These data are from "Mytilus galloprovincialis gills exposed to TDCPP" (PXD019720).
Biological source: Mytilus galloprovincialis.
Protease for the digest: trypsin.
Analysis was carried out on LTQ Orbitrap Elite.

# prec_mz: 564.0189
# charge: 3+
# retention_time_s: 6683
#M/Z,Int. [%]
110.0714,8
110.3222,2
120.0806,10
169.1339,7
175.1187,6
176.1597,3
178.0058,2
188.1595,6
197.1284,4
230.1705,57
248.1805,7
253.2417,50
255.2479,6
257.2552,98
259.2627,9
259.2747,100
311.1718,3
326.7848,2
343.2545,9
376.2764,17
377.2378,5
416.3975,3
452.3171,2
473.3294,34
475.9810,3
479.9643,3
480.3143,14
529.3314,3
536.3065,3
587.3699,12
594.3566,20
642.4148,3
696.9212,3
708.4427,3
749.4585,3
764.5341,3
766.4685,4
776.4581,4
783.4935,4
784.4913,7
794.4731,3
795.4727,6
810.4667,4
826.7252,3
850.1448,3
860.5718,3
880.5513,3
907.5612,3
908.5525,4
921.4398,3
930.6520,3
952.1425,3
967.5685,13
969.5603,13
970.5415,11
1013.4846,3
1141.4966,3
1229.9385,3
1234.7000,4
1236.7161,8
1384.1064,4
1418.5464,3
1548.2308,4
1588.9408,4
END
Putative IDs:
1. [+229.1629]-LHNISLPVNPK[+229.1629]: confident, 99%
Molecular formula: C72[13C]8H134N18[15N]2O19 | Calculated monoisotopic mass: 1689.0343 Da | Error: +0.3 ppm | Intensity explained: 30% | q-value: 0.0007 | Source protein: Argininosuccinate synthase (MGAL_10B048083, A0A8B6HSX4) | Protein's organism: Mytilus galloprovincialis
Matched peaks:
110.07,immonium H
230.17,intact tag
311.17,int(PVN)
343.25,b1
376.28,y1
452.32,a2
473.33,y2
480.31,b2
587.37,y3
594.36,b3
766.47,y5-NH3
776.46,b5-H2O
783.49,y5
794.47,b5
907.56,b6